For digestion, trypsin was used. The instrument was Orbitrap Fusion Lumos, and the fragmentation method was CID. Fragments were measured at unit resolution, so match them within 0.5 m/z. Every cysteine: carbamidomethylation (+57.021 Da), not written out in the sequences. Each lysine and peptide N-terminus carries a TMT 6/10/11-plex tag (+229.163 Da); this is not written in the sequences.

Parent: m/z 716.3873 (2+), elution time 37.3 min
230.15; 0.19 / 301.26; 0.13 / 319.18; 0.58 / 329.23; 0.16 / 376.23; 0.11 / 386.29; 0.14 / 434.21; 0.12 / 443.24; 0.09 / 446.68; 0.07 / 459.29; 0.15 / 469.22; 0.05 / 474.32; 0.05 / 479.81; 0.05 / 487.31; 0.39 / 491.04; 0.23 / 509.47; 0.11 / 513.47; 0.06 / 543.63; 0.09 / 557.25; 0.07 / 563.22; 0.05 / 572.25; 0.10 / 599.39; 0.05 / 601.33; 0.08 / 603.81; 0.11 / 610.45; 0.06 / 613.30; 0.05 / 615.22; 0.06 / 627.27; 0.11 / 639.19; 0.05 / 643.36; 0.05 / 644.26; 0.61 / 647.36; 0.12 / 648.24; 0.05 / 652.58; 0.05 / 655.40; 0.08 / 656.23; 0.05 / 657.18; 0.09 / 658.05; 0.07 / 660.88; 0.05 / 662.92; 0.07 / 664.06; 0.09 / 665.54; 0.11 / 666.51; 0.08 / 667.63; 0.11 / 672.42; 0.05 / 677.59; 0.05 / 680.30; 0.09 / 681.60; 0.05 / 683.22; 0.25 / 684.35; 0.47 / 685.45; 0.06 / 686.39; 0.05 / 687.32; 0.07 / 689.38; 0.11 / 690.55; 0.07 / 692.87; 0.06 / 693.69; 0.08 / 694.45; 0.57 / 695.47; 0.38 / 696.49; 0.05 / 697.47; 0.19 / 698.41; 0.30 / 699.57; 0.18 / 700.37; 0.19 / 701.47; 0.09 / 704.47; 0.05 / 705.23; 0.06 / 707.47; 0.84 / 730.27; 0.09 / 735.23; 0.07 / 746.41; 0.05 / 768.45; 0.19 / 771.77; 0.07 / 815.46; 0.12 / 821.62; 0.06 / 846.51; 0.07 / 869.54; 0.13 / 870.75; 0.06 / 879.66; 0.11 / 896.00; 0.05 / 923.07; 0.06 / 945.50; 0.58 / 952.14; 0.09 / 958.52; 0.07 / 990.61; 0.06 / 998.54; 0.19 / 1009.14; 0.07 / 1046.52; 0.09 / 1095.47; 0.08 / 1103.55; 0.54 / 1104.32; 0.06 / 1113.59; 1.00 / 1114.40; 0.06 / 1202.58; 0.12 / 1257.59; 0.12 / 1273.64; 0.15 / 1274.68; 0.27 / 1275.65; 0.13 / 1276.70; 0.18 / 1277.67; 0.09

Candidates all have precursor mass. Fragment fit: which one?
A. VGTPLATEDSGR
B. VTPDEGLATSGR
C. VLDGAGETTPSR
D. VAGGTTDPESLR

(A)
Totals of matched b and y ions: 17 for A, 8 for B, 7 for C and 6 for D.

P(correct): 99%
Annotation: 319.18 (y3), 434.21 (y4), 563.22 (y5), 945.50 (y9), 1046.52 (y10), 1103.55 (y11), 329.23 (b1), 386.29 (b2), 487.31 (b3), 697.47 (b5), 768.45 (b6), 869.54 (b7), 998.54 (b8), 1113.59 (b9), 1257.59 (b11), 469.22 (b3-H2O), 301.26 (a1), 459.29 (a3), 707.47 (prec-H2O(2+)), 1114.40 (b9+i)